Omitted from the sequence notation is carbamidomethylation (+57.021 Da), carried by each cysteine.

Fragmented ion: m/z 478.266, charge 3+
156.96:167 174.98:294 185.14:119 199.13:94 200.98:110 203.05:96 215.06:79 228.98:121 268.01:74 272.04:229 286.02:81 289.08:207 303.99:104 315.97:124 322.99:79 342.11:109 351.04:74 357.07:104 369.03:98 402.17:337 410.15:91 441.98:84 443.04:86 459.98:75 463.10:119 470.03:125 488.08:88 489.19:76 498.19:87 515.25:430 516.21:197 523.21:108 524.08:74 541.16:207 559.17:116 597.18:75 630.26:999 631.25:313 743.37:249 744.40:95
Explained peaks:
y1 +R 174.98
y2 +N 289.08
y3 +I 402.17
y4 +L 515.25
y5 +D 630.26
y6 +I 743.37
b2 +TT 203.05
b3 +T 303.99
b9++ 459.98
y2-NH3 272.04
y4-NH3 498.19
b3-H2O 286.02
b5-H2O 488.08
b6-H2O 559.17
y5 M+1 631.25
y6 M+1 744.40
Assignment: TTTMAALIDLINR
Estimated confidence: 0.99
Alternative assignments: nothing close
Modifications: none
Elemental formula: C61H109N17O20S
Cleavages seen: 8 of 12
Source protein: Twitching motility protein (Tery_1747, Q114R7)
Residues the ladder does not order: M4-L7

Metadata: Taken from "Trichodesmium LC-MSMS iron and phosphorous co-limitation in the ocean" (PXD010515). Organism of origin: Trichodesmium erythraeum IMS101. Recorded for this sample: strain: IMS101. Protease for the digest: trypsin. Data acquired on Orbitrap Fusion. Fragment tolerance: 0.5 m/z.